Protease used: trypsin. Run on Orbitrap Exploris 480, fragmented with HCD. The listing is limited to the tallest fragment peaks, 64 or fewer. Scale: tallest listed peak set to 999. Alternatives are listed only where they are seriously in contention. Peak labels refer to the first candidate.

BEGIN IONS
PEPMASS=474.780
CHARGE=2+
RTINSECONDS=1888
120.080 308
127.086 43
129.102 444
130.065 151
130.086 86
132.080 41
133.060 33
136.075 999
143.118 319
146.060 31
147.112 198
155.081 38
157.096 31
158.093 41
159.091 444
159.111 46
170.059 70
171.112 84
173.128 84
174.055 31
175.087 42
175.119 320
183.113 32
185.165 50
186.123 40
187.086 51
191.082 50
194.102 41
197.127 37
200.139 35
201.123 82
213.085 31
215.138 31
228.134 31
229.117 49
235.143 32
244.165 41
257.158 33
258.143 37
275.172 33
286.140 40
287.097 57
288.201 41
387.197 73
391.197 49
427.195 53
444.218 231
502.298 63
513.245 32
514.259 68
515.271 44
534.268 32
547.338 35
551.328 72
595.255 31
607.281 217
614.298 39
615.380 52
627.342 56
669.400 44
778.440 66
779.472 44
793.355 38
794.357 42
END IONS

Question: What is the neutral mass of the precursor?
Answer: By the relation M = (m/z − 1.00728) × 2, M is 947.545 Da.

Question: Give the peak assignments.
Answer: 147.112 y1 +K, 275.172 y2 +Q, 502.298 y4 +NI, 615.380 y5 +I, 778.440 y6 +Y, 171.112 b2 +AV, 129.102 y1-H2O, 130.086 y1-NH3, 257.158 y2-H2O, 258.143 y2-NH3, 143.118 a2, 391.197 int YIN, 136.075 immonium Y

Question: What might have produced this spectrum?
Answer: AVYINIQK [98%]

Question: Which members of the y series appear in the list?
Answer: y1, y2, y4, y5 and y6.